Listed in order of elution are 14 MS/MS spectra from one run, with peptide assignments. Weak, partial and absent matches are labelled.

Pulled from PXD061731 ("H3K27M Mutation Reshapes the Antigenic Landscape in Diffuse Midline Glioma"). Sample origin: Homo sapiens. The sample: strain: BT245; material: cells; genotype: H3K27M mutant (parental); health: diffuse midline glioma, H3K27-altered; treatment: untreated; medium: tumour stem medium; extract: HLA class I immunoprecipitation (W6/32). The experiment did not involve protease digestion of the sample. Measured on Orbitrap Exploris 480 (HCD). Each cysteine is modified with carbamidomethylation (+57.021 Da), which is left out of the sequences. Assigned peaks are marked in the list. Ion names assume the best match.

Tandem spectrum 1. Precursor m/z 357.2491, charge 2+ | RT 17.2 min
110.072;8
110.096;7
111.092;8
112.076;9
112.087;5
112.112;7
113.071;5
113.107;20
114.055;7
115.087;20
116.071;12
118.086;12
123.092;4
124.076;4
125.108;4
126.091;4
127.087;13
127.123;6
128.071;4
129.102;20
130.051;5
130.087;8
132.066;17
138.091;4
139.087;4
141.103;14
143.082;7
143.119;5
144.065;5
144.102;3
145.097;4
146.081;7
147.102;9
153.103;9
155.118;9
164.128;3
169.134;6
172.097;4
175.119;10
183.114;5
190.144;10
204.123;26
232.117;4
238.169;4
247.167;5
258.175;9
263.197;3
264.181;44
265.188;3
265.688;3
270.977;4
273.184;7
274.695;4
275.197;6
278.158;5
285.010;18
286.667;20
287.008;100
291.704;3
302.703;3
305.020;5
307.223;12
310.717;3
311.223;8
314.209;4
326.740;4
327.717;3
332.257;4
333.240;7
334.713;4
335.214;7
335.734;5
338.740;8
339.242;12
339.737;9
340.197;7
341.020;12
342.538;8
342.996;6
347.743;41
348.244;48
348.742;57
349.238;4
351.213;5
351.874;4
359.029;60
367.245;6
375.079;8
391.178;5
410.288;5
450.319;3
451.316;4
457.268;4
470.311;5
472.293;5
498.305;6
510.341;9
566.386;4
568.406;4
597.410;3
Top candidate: no peptide assigned
Neutral mass: 712.484 Da

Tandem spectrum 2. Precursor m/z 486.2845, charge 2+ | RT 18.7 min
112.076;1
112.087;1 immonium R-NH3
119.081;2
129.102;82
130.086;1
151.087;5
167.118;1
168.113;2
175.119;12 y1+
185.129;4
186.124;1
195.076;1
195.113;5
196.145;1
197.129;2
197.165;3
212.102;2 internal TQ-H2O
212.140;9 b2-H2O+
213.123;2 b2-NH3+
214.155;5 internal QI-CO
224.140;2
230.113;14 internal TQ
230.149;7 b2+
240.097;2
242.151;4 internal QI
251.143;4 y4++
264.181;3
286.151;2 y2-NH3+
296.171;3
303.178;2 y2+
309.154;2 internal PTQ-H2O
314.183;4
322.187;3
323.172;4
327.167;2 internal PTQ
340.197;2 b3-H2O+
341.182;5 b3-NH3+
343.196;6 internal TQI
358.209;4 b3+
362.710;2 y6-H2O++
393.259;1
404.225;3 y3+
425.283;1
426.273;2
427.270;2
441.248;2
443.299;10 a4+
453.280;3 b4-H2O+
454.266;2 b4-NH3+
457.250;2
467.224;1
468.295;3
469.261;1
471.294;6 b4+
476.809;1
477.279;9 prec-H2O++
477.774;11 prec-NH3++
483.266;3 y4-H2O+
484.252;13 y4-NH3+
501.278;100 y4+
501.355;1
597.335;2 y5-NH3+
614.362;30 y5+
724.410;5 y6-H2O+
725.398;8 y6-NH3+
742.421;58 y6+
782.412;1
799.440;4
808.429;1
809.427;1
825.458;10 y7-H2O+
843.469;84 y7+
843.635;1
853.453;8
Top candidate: KTQIPTQR
How sure: high
Theoretical neutral mass: 970.5560 Da
Intensity explained: 73%
Organism: Homo sapiens
Neutral mass: 970.554 Da

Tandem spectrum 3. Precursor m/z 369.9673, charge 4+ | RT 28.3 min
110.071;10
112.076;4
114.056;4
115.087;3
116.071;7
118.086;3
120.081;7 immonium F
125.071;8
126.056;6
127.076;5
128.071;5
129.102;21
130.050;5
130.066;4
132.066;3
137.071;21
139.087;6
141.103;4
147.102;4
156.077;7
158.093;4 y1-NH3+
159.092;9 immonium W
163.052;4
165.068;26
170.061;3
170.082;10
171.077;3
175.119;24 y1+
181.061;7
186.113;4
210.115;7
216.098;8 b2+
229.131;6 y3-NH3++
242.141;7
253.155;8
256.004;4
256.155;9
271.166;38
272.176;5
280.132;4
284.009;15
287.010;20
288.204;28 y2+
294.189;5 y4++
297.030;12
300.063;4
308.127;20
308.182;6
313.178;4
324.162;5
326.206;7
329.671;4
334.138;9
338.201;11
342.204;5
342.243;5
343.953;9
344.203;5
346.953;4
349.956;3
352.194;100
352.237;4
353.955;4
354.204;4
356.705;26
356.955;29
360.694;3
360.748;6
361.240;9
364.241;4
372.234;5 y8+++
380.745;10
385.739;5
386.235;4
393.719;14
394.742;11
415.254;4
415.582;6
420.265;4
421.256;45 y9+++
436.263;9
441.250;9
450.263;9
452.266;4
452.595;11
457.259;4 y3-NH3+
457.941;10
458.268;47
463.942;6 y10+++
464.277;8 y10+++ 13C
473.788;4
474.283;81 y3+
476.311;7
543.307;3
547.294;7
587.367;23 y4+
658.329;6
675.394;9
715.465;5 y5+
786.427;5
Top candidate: SQFRKDKIWLR
How sure: high
Theoretical neutral mass: 1475.8361 Da
Intensity explained: 25%
Organism: Homo sapiens
Neutral mass: 1475.840 Da

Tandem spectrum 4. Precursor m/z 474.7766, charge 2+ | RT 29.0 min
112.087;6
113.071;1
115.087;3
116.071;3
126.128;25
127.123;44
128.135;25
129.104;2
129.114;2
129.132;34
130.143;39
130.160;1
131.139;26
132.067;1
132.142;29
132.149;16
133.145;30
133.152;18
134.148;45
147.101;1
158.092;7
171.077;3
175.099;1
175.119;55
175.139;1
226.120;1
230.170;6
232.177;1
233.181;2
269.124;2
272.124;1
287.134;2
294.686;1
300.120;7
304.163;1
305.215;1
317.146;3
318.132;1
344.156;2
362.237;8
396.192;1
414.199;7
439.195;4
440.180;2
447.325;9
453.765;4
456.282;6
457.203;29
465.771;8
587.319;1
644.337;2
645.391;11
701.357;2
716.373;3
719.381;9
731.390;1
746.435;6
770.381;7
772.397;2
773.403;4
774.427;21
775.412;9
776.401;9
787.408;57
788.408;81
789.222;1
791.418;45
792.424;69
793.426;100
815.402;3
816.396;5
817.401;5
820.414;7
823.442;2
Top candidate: not identified
Neutral mass: 947.539 Da

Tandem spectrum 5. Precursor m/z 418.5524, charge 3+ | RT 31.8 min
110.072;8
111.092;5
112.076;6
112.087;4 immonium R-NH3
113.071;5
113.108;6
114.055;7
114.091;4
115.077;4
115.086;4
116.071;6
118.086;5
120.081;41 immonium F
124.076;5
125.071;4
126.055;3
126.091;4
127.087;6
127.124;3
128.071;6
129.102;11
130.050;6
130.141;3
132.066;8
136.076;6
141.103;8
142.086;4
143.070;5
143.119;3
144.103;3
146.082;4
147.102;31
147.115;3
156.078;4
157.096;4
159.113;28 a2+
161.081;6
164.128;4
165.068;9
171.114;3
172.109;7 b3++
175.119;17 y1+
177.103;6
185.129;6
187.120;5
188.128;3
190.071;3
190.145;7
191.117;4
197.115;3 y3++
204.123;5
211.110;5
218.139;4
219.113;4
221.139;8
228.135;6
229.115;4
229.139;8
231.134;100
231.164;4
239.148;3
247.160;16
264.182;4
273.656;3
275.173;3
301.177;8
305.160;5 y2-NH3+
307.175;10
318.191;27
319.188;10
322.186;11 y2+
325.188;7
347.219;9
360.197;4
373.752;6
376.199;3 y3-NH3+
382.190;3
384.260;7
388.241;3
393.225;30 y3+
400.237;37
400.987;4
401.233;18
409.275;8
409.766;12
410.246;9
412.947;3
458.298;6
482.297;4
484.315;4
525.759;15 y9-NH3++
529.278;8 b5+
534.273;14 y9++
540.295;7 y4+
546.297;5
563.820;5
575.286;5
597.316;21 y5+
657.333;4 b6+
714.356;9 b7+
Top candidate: SVREGQGFAFR
How sure: high
Theoretical neutral mass: 1252.6313 Da
Intensity explained: 26%
Organism: Homo sapiens
Neutral mass: 1252.635 Da

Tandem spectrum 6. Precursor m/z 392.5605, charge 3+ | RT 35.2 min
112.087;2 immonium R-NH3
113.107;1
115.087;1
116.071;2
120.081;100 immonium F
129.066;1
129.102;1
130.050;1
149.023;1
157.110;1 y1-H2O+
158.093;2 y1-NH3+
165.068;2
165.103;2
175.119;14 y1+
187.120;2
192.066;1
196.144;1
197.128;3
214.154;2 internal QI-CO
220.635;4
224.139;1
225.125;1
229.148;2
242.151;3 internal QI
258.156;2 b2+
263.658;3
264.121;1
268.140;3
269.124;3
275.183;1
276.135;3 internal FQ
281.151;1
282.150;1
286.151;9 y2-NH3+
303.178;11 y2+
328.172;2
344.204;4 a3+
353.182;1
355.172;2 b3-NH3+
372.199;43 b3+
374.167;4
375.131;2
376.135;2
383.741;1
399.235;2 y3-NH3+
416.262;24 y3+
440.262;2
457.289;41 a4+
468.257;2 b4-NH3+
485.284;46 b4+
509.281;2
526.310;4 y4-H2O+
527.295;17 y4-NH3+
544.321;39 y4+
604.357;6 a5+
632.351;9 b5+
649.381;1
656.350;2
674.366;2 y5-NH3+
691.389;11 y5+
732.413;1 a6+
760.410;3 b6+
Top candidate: RTNIFQIQR
How sure: high
Theoretical neutral mass: 1174.6571 Da
Intensity explained: 87%
Organism: Homo sapiens
Neutral mass: 1174.660 Da

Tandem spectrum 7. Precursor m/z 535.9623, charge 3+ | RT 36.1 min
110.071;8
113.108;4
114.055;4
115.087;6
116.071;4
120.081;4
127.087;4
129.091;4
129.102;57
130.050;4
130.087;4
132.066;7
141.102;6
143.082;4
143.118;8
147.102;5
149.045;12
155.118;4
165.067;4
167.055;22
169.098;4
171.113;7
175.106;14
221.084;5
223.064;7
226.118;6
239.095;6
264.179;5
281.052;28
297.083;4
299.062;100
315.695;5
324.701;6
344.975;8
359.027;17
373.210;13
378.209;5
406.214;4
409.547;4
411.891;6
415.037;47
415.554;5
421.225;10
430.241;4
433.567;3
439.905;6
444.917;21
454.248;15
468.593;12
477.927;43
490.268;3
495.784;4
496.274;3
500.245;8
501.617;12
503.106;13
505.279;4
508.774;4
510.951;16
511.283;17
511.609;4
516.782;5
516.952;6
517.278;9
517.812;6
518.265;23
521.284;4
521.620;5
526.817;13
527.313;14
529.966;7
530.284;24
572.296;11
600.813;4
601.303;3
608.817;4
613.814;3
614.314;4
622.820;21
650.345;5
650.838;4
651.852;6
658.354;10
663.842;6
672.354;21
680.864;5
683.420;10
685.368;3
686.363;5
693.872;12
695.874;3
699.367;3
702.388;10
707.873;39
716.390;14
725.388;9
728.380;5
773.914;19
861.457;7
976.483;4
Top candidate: no confident match
Neutral mass: 1604.865 Da

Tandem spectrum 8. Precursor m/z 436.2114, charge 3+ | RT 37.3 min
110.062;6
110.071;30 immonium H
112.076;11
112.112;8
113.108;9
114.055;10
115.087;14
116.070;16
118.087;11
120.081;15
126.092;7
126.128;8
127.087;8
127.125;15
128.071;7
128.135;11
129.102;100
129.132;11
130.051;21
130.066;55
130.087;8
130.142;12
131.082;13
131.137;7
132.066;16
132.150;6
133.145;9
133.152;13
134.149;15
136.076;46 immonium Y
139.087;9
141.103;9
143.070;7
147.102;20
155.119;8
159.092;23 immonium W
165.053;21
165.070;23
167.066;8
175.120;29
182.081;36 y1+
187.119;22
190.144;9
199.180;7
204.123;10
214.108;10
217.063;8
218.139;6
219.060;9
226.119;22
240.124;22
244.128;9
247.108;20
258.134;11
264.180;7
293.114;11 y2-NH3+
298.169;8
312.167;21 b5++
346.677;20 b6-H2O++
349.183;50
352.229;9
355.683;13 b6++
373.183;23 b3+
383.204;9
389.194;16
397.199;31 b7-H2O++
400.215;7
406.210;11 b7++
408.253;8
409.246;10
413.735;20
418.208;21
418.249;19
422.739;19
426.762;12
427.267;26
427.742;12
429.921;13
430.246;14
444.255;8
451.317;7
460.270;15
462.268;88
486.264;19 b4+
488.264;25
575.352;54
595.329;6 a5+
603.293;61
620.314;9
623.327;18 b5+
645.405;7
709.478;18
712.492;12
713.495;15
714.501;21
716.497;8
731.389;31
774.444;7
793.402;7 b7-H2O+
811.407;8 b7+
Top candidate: RTDLHSTWQY
How sure: high
Theoretical neutral mass: 1305.6102 Da
Intensity explained: 19%
Organism: Homo sapiens
Neutral mass: 1305.612 Da
Further peaks fit a co-eluting peptide: RTMVDKLLSSR, 3+, precursor 435.92. Ions: 175.120 [y1+] | 349.183 [y3+] | 389.194 [b3+] | 462.268 [y4+] | 488.264 [b4+] | 575.352 [y5+] | 603.293 [b5+] | 731.389 [b6+]

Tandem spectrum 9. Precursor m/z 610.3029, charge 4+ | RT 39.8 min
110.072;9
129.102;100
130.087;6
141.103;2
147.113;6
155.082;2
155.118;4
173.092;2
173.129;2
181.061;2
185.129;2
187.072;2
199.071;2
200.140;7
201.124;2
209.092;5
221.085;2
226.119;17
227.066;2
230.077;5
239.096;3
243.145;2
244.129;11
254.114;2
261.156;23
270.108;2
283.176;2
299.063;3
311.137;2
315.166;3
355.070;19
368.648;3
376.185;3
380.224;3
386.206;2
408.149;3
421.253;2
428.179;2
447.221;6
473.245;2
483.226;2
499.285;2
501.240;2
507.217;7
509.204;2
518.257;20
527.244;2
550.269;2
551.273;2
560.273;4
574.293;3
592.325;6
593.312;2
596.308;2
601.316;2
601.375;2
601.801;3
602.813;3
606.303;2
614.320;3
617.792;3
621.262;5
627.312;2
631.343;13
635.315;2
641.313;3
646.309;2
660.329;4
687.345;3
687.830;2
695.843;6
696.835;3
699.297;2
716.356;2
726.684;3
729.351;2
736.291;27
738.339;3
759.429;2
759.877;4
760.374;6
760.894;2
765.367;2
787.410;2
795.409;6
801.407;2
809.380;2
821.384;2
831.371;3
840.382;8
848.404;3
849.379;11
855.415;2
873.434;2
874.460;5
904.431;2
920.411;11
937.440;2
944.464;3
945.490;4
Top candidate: no reliable match
Neutral mass: 2437.182 Da

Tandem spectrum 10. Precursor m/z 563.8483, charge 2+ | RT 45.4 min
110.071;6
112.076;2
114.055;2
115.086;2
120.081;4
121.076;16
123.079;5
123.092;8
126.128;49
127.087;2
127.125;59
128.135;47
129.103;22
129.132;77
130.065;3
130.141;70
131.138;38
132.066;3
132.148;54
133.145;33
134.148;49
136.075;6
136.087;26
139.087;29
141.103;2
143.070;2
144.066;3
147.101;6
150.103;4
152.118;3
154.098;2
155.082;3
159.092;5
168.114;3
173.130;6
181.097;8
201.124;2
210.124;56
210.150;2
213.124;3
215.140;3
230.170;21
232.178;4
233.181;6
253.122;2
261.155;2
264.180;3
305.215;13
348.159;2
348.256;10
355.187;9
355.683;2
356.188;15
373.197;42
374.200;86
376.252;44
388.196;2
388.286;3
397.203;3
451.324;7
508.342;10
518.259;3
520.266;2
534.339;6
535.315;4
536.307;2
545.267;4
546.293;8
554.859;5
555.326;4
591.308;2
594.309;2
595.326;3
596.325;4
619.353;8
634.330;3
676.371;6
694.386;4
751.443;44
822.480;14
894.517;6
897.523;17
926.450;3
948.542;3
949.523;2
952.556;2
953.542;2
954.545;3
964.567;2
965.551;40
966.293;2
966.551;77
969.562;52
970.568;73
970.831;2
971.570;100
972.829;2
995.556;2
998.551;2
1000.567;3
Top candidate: no reliable match
Neutral mass: 1125.682 Da

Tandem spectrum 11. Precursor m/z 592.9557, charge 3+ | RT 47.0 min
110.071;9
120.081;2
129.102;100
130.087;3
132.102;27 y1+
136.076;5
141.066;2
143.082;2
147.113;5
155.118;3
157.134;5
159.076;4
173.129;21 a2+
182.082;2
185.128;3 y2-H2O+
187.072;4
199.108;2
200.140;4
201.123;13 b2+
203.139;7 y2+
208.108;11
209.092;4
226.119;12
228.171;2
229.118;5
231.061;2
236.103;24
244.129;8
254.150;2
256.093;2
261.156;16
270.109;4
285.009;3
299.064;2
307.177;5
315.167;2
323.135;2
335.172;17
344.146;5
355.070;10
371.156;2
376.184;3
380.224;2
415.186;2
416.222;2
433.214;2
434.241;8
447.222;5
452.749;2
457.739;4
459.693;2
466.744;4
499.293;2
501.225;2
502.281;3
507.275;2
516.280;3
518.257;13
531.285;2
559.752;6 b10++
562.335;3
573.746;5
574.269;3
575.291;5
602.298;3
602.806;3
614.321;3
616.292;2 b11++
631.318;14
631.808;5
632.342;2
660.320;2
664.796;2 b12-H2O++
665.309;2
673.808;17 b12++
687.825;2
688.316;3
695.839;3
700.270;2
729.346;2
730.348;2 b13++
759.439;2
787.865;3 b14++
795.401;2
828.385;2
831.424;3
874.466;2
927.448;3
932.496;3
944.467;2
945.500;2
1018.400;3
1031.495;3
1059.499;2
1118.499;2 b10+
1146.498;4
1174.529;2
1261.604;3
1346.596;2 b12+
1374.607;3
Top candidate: TVKSDNKDDDIDIDAI
How sure: high
Theoretical neutral mass: 1775.8425 Da
Intensity explained: 19%
Organism: Homo sapiens
Neutral mass: 1775.845 Da

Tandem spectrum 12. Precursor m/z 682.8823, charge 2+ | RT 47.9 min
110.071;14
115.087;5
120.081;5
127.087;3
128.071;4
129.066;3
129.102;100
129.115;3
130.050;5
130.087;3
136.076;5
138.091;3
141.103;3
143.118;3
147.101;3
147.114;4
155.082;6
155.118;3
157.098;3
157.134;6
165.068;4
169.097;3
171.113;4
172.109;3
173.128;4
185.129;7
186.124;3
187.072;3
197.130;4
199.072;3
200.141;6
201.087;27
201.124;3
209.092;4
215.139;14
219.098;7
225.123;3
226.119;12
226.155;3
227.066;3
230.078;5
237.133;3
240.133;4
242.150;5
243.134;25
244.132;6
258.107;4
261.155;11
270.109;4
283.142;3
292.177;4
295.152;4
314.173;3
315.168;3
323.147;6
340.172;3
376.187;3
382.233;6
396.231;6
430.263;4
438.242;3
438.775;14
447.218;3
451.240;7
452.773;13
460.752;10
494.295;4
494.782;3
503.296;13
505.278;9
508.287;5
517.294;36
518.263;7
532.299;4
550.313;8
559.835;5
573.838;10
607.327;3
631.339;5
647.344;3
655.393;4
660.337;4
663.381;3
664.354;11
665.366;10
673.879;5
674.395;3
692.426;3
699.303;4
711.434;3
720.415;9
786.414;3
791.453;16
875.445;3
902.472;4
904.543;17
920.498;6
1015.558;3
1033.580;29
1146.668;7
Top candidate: unidentified
Neutral mass: 1363.750 Da

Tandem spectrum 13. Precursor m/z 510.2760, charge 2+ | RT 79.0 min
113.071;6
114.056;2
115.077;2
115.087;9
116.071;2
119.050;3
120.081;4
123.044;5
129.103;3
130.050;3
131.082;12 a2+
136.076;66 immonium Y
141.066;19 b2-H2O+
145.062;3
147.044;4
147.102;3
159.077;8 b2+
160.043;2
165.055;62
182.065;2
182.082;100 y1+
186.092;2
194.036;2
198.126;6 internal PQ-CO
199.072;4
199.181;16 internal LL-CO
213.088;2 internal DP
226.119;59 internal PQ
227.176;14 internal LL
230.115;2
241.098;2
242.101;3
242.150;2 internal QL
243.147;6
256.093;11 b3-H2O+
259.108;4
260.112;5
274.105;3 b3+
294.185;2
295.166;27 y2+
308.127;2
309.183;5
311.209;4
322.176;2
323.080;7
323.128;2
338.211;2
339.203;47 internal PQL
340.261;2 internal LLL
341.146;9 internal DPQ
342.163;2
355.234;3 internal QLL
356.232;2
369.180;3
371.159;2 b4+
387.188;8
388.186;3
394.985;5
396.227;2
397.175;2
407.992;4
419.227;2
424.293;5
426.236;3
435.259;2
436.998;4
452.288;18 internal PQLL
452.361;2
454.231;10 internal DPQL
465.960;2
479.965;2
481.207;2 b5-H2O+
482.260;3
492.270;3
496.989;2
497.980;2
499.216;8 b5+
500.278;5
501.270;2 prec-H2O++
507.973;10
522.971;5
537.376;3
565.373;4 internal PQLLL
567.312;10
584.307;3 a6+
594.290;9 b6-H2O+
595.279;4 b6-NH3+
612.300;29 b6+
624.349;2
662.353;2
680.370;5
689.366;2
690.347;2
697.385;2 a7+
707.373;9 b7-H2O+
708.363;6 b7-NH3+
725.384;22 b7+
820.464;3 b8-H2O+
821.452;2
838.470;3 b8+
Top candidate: GTDPQLLLY
How sure: high
Theoretical neutral mass: 1018.5335 Da
Intensity explained: 66%
Organism: Homo sapiens
Neutral mass: 1018.537 Da

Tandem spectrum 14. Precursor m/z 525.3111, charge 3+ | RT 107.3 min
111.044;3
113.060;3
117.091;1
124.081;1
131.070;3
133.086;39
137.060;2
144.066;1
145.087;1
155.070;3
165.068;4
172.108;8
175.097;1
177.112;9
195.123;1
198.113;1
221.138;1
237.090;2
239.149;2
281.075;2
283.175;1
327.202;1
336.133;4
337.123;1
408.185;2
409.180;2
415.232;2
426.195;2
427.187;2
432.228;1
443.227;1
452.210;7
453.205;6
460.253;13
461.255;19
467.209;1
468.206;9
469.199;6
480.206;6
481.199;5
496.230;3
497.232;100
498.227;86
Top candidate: no peptide assigned
Neutral mass: 1572.911 Da